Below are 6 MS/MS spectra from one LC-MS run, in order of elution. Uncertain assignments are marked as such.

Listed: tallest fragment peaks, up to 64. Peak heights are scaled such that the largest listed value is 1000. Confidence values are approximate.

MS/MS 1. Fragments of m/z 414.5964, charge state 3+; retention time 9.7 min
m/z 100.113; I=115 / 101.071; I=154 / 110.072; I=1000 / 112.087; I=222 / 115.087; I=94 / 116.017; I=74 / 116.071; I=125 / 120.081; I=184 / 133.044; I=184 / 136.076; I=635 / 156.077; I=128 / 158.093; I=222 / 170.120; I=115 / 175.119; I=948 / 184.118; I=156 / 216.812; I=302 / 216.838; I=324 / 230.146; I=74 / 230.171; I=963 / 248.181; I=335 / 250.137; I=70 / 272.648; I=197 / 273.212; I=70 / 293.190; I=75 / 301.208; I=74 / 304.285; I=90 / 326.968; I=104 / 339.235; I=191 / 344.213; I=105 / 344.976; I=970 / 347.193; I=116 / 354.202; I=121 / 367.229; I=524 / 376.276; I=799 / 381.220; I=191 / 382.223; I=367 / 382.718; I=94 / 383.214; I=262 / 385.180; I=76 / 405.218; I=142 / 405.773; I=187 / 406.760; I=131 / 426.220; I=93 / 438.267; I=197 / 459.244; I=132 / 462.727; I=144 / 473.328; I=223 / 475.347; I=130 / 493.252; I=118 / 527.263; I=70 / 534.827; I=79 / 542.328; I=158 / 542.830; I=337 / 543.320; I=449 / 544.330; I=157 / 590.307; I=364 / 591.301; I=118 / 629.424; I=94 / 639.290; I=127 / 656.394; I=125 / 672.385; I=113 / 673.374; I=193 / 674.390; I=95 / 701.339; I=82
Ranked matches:
1. [TMT6plex]-AQRPSPK[TMT6plex]	possible, 40%
What each peak is:
m/z 100.113; I=115 = ? / 101.071; I=154 = immonium Q / 110.072; I=1000 = ? / 112.087; I=222 = immonium R-NH3 / 115.087; I=94 = ? / 116.017; I=74 = ? / 116.071; I=125 = ? / 120.081; I=184 = ? / 133.044; I=184 = ? / 136.076; I=635 = ? / 156.077; I=128 = ? / 158.093; I=222 = ? / 170.120; I=115 = ? / 175.119; I=948 = ? / 184.118; I=156 = ? / 216.812; I=302 = ? / 216.838; I=324 = ? / 230.146; I=74 = ? / 230.171; I=963 = whole tag / 248.181; I=335 = ? / 250.137; I=70 = ? / 272.648; I=197 = ? / 273.212; I=70 = a1 / 293.190; I=75 = b3²⁺ / 301.208; I=74 = b1 / 304.285; I=90 = ? / 326.968; I=104 = ? / 339.235; I=191 = ? / 344.213; I=105 = ? / 344.976; I=970 = ? / 347.193; I=116 = ? / 354.202; I=121 = ? / 367.229; I=524 = ? / 376.276; I=799 = y1 / 381.220; I=191 = ? / 382.223; I=367 = ? / 382.718; I=94 = ? / 383.214; I=262 = ? / 385.180; I=76 = ? / 405.218; I=142 = ? / 405.773; I=187 = ? / 406.760; I=131 = ? / 426.220; I=93 = ? / 438.267; I=197 = ? / 459.244; I=132 = ? / 462.727; I=144 = ? / 473.328; I=223 = y2 / 475.347; I=130 = ? / 493.252; I=118 = ? / 527.263; I=70 = ? / 534.827; I=79 = ? / 542.328; I=158 = ? / 542.830; I=337 = ? / 543.320; I=449 = ? / 544.330; I=157 = ? / 590.307; I=364 = ? / 591.301; I=118 = ? / 629.424; I=94 = ? / 639.290; I=127 = ? / 656.394; I=125 = ? / 672.385; I=113 = ? / 673.374; I=193 = ? / 674.390; I=95 = ? / 701.339; I=82 = ?

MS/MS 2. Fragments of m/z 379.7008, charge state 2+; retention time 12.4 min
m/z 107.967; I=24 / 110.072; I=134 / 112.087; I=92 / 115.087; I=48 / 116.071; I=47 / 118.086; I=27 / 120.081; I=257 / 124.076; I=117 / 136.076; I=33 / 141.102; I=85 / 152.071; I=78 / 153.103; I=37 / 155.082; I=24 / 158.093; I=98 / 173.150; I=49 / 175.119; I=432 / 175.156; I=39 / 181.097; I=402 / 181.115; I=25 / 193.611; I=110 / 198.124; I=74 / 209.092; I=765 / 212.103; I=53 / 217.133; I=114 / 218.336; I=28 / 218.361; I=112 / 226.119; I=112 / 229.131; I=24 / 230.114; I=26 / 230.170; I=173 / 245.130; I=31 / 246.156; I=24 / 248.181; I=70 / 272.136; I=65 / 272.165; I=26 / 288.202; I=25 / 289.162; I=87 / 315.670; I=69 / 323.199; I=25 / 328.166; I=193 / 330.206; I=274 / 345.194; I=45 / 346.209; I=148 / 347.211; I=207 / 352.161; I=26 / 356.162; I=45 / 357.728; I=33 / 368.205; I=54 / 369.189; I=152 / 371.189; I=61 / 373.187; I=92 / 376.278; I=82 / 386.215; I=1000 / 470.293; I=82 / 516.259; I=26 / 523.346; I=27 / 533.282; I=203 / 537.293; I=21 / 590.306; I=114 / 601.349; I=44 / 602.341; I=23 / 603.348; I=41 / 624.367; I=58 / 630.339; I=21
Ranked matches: none found

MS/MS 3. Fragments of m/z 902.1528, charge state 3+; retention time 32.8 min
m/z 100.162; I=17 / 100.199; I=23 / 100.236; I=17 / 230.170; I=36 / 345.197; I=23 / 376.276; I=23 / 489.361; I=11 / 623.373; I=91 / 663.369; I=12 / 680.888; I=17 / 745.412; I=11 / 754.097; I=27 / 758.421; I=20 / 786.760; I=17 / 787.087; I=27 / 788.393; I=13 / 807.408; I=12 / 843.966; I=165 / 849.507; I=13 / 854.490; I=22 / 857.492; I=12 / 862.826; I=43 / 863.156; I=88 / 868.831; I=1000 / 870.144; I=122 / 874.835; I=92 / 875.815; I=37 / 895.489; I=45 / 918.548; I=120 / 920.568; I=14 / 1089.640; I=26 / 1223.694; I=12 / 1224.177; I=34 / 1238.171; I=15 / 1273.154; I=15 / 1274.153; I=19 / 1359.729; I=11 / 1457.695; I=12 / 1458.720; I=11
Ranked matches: unidentified

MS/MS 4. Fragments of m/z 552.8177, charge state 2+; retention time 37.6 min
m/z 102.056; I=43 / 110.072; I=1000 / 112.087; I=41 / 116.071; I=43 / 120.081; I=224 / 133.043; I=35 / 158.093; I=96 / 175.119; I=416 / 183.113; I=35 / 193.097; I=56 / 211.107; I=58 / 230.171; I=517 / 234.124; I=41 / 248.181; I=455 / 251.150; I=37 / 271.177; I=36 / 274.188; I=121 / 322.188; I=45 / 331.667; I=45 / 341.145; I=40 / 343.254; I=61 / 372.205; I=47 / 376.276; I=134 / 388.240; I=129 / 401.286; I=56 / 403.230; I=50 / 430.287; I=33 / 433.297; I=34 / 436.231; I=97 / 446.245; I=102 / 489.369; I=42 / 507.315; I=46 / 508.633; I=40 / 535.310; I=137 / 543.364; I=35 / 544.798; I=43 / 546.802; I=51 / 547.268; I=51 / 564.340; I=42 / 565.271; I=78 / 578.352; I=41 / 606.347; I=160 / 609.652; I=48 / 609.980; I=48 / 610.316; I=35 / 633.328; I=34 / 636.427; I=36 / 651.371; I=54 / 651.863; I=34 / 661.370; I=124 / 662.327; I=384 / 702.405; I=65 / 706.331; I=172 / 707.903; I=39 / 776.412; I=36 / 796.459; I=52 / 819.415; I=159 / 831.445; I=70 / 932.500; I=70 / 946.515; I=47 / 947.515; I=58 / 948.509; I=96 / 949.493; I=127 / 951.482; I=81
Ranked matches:
1. [TMT6plex]-LFPDEVR	unlikely, 35%
What each peak is:
m/z 102.056; I=43 = immonium E / 110.072; I=1000 = ? / 112.087; I=41 = immonium R-NH3 / 116.071; I=43 = ? / 120.081; I=224 = immonium F / 133.043; I=35 = ? / 158.093; I=96 = y1-NH3 / 175.119; I=416 = y1 / 183.113; I=35 = ? / 193.097; I=56 = ? / 211.107; I=58 = ? / 230.171; I=517 = whole tag / 234.124; I=41 = ? / 248.181; I=455 = ? / 251.150; I=37 = ? / 271.177; I=36 = ? / 274.188; I=121 = y2 / 322.188; I=45 = ? / 331.667; I=45 = ? / 341.145; I=40 = ? / 343.254; I=61 = b1 / 372.205; I=47 = ? / 376.276; I=134 = ? / 388.240; I=129 = ? / 401.286; I=56 = ? / 403.230; I=50 = y3 / 430.287; I=33 = ? / 433.297; I=34 = ? / 436.231; I=97 = ? / 446.245; I=102 = ? / 489.369; I=42 = ? / 507.315; I=46 = ? / 508.633; I=40 = ? / 535.310; I=137 = ? / 543.364; I=35 = ? / 544.798; I=43 = ? / 546.802; I=51 = ? / 547.268; I=51 = ? / 564.340; I=42 = ? / 565.271; I=78 = ? / 578.352; I=41 = ? / 606.347; I=160 = ? / 609.652; I=48 = ? / 609.980; I=48 = ? / 610.316; I=35 = ? / 633.328; I=34 = ? / 636.427; I=36 = ? / 651.371; I=54 = ? / 651.863; I=34 = ? / 661.370; I=124 = ? / 662.327; I=384 = ? / 702.405; I=65 = b4 / 706.331; I=172 = ? / 707.903; I=39 = ? / 776.412; I=36 = ? / 796.459; I=52 = ? / 819.415; I=159 = ? / 831.445; I=70 = b5 / 932.500; I=70 = ? / 946.515; I=47 = ? / 947.515; I=58 = ? / 948.509; I=96 = ? / 949.493; I=127 = ? / 951.482; I=81 = ?
Likely also present: [TMT6plex]-TDMELLR (2+, m/z 553.81): 401.286 -> y3; 446.245 -> b2; 661.370 -> y5; 706.331 -> b4; 819.415 -> b5; 932.500 -> b6

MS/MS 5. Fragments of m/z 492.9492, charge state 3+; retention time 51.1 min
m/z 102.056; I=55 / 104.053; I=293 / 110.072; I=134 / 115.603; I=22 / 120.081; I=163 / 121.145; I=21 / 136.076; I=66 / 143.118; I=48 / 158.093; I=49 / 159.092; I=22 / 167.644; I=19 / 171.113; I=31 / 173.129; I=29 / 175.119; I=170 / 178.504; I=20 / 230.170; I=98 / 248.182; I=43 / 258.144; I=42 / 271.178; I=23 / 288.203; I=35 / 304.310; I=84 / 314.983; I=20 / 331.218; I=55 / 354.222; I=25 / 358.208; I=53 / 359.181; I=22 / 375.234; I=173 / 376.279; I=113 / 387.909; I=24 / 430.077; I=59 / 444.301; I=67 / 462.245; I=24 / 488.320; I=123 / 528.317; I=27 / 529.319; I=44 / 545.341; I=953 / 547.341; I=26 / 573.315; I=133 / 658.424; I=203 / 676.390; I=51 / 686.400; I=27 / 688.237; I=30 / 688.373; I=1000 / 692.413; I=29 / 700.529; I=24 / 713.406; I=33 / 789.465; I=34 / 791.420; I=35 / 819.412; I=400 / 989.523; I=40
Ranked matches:
1. [TMT6plex]-TLEDMLGLSLR	confident, 99%
What each peak is:
m/z 102.056; I=55 = immonium E / 104.053; I=293 = immonium M / 110.072; I=134 = ? / 115.603; I=22 = ? / 120.081; I=163 = ? / 121.145; I=21 = ? / 136.076; I=66 = ? / 143.118; I=48 = LG-CO internal / 158.093; I=49 = y1-NH3 / 159.092; I=22 = ? / 167.644; I=19 = ? / 171.113; I=31 = LG internal / 173.129; I=29 = ? / 175.119; I=170 = y1 / 178.504; I=20 = ? / 230.170; I=98 = whole tag / 248.182; I=43 = ? / 258.144; I=42 = GLS internal / 271.178; I=23 = y2-NH3 / 288.203; I=35 = y2 / 304.310; I=84 = ? / 314.983; I=20 = ? / 331.218; I=55 = b1 / 354.222; I=25 = ? / 358.208; I=53 = y3-NH3 / 359.181; I=22 = ? / 375.234; I=173 = y3 / 376.279; I=113 = ? / 387.909; I=24 = ? / 430.077; I=59 = ? / 444.301; I=67 = b2 / 462.245; I=24 = ? / 488.320; I=123 = y4 / 528.317; I=27 = y5-NH3 / 529.319; I=44 = ? / 545.341; I=953 = y5 / 547.341; I=26 = ? / 573.315; I=133 = ? / 658.424; I=203 = y6 / 676.390; I=51 = ? / 686.400; I=27 = ? / 688.237; I=30 = ? / 688.373; I=1000 = b4 / 692.413; I=29 = ? / 700.529; I=24 = ? / 713.406; I=33 = ? / 789.465; I=34 = y7 / 791.420; I=35 = a5 / 819.412; I=400 = b5 / 989.523; I=40 = b7

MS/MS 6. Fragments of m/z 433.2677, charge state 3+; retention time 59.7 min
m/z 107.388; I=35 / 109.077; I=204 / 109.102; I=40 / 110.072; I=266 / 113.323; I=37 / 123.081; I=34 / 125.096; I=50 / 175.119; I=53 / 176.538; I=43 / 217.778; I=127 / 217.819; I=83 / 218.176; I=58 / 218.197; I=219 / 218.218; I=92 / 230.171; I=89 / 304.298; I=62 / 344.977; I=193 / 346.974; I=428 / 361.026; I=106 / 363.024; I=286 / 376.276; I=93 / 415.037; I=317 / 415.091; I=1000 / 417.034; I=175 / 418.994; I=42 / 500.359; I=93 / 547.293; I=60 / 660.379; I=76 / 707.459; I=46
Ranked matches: no peptide assigned

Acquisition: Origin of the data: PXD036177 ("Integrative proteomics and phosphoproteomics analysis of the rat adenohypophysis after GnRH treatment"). Sample from Rattus norvegicus. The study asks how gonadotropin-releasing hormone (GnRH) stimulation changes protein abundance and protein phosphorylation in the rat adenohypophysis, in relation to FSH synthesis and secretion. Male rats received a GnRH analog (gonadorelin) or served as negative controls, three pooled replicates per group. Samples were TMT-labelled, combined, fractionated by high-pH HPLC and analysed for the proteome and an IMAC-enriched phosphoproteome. Digestion: trypsin. MS instrument: Q Exactive HF | fragmentation: HCD.